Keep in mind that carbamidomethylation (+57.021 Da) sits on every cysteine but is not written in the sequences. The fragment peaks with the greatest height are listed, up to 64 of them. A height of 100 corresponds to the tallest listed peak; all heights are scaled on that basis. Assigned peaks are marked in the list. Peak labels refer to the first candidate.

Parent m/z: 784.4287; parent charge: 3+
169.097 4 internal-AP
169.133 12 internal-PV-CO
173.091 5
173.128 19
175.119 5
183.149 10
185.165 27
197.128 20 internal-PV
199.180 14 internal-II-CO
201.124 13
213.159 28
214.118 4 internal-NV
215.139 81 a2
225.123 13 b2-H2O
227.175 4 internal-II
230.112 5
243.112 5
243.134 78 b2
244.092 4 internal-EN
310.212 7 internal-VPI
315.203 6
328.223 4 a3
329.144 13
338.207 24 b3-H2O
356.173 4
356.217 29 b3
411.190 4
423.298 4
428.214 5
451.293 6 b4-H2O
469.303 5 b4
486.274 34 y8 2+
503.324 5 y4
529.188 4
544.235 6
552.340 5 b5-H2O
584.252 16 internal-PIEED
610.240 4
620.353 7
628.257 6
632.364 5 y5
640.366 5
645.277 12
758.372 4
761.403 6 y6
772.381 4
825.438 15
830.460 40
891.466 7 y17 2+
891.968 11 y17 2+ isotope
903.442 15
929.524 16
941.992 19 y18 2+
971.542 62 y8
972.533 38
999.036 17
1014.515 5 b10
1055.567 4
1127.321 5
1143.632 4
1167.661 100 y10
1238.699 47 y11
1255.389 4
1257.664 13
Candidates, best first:
* EIIITSGGENVAPVPIEEDIKK	0.99
Modifications: none | Precursor mass error: +0.5 ppm | Share of listed intensity explained: 63% | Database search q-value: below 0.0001 | From protein: long-chain-fatty-acid--CoA ligase (TRIADDRAFT_49993, B3RRR3) | Protein positions: 440-461 | Stretches of unproven order: E1-I2, S6-N10, P13-V14, P15-I16, D19-K22

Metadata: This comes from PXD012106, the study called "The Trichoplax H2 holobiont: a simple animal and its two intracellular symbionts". Sample source (organism): Trichoplax sp. H2. Sample details: material: whole animals. Enzyme used for proteolysis: trypsin. The spectra come from Q Exactive, and fragmentation was by HCD.